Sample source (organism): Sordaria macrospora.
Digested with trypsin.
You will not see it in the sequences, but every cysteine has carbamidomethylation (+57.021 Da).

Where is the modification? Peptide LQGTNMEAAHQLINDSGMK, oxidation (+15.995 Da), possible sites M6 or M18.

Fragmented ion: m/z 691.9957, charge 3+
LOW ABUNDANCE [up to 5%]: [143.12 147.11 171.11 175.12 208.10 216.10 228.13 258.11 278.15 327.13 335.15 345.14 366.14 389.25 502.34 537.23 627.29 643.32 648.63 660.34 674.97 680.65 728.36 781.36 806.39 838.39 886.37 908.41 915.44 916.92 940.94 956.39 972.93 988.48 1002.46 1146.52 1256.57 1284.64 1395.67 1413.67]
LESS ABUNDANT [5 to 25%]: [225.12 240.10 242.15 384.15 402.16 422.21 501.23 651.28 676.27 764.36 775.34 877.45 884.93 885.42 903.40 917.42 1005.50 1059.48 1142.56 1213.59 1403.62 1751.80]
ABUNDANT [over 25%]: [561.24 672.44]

Modification at M6 explains y4 at 422.21, y7 at 764.36 and y10 at 1142.56; modification at M18 does not. M6 is the site: LQGTNM[+15.9949]EAAHQLINDSGMK.

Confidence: firm
Peak identities: y1 147.11; b2-17 225.12; b2 242.15; y2 278.15; y4 422.21; y5 537.23; y6 651.28; y7 764.36; y8 877.45; y17-17^2+ 908.41; y17^2+ 916.92; y9-17 988.48; y9 1005.50; y10 1142.56; y11 1213.59; y12 1284.64; y13-18 1395.67; y13 1413.67